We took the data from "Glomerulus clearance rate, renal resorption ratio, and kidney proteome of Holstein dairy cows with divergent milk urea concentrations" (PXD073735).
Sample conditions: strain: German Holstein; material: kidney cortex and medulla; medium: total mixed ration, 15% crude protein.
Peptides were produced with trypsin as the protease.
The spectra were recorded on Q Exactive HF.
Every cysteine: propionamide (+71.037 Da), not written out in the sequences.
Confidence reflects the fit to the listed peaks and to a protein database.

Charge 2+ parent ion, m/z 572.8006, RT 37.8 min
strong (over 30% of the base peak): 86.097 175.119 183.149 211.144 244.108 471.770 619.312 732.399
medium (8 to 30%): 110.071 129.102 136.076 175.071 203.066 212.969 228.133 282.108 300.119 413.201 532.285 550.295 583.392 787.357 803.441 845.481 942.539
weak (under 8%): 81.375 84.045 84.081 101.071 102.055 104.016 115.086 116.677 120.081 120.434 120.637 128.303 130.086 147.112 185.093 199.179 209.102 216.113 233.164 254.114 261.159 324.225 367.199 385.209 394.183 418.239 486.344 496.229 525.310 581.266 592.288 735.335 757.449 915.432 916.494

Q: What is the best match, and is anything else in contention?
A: DSPILSNSGVR, 99%

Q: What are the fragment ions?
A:
175.119	y1
418.239	y4
532.285	y5
619.312	y6
732.399	y7
845.481	y8
942.539	y9
471.770	y9^2
203.066	b2
300.119	b3
413.201	b4
282.108	b3-H2O
175.071	a2
385.209	a4
183.149	internal PI-CO
185.093	internal SP
211.144	internal PI
324.225	internal PIL
86.097	imm. L/I

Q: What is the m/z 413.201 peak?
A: For m/z 413.201, the assignment is b4: the first 4 residues (DSPI), charge 1+.

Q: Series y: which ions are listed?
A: y1, y4, y5, y6, y7, y8 and y9.

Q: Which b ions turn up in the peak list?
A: b2, b3 and b4.